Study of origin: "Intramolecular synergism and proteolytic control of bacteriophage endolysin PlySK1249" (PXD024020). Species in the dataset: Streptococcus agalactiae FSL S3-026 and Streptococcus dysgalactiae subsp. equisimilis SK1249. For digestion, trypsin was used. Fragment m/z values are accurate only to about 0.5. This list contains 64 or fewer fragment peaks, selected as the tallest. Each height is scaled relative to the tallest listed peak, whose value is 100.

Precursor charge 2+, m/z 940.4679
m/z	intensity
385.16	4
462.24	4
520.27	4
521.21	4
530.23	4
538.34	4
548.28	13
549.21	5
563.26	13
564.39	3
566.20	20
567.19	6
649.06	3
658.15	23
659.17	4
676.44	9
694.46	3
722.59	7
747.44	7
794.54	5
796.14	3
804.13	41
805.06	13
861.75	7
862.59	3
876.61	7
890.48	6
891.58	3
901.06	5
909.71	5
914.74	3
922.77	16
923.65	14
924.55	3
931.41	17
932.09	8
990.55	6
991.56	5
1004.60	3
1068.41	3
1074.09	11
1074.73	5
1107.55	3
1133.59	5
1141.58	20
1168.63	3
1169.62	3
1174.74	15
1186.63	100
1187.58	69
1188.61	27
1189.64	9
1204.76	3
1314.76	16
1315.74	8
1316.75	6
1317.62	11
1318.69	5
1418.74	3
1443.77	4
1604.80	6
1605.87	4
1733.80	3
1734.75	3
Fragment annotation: [(462.24, "y4"), (563.26, "y5 +T"), (676.44, "y6 +I"), (747.44, "y7 +A"), (876.61, "y8 +E"), (990.55, "y9 +N"), (1186.63, "y11 +PV"), (1314.76, "y12 +K"), (658.15, "y12(2+)"), (1443.77, "y13 +E"), (722.59, "y13(2+)"), (804.13, "y14(2+) +Y"), (566.20, "b5"), (890.48, "b8 +KPV"), (1004.60, "b9 +N"), (1133.59, "b10 +E"), (1317.62, "b12 +AI"), (1418.74, "b13 +T"), (1604.80, "b15 +SV"), (1733.80, "b16 +E"), (1168.63, "y11-H2O"), (548.28, "b5-H2O"), (538.34, "a5"), (931.41, "precursor-H2O(2+)"), (564.39, "y5 iso1"), (567.19, "b5 iso1"), (891.58, "b8 iso1"), (991.56, "y9 iso1"), (1187.58, "y11 iso1"), (1315.74, "y12 iso1"), (1318.69, "b12 iso1"), (1605.87, "b15 iso1"), (1734.75, "b16 iso1")]
Proposed peptide: GTDYEKPVNEAITSVEK
Posterior probability: 99%
Modifications: none | Formula: C81H130N20O31 | Precursor error: +0.1 ppm | Matched intensity: 67% | Bond coverage: 12 of 16 | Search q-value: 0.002 | Precursor neutral mass: 1878.921 Da | Termini: one end was not made by the enzyme | Order not shown by the fragments: G1-D3, P7-V8, S14-V15